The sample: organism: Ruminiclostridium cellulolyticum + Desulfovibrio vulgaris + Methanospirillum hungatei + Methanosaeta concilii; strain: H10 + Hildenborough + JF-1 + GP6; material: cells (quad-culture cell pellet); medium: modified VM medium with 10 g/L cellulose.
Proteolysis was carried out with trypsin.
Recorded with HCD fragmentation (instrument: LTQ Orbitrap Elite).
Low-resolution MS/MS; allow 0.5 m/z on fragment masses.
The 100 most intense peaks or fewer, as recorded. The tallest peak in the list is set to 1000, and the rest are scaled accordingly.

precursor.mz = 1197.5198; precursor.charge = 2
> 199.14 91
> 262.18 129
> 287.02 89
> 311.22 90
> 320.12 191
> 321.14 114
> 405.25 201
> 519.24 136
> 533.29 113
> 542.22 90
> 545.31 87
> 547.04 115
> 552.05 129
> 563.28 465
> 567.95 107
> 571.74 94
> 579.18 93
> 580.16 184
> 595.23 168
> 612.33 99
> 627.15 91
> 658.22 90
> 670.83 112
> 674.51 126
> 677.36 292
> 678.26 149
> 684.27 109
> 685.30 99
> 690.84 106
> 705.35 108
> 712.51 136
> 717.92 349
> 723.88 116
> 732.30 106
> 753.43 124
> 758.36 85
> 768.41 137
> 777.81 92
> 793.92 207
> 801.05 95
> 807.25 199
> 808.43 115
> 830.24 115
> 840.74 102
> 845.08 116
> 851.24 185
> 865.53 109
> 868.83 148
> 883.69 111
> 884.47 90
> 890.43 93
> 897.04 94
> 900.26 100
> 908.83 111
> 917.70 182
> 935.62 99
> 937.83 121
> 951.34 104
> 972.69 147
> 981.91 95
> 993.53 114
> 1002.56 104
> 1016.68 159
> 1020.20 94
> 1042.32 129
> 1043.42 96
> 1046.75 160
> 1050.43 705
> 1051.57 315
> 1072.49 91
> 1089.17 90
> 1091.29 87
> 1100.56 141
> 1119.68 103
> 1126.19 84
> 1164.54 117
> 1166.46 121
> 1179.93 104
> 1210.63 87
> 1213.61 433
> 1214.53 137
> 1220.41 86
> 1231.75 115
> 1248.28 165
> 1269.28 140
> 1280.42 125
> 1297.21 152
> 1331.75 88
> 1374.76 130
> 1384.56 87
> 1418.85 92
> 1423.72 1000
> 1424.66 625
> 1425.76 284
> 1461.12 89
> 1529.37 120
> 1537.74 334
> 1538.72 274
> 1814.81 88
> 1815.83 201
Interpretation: GFDLM[Oxidation]NYNPLYGWEDGTTER - 99%
Modified residues: oxidation on M5 | Calculated monoisotopic mass: 2393.0270 Da | Error: -0.8 ppm | Explained intensity: 38% | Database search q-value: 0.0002 | Source protein: cellulase (Ccel_1551, B8I277) | Species: Ruminiclostridium cellulolyticum | Residues whose order the peaks leave open: G1-D3, L4-M5, N6-Y7, P9-L10, G16-T17, T18-R20
Explained peaks: y3 = 405.25 | y5 = 563.28 | y6 = 678.26 | y7 = 807.25 | y8 = 993.53 | y9 = 1050.43 | y10 = 1213.61 | y12 = 1423.72 | y12++ = 712.51 | y13 = 1537.74 | y15 = 1814.81 | b3 = 320.12 | b5 = 580.16 | y5-H2O = 545.31 | b10-NH3 = 1164.54 | b12-NH3 = 1384.56 | y7 isotope = 808.43 | y9 isotope = 1051.57 | y10 isotope = 1214.53 | y12 isotope = 1424.66 | y13 isotope = 1538.72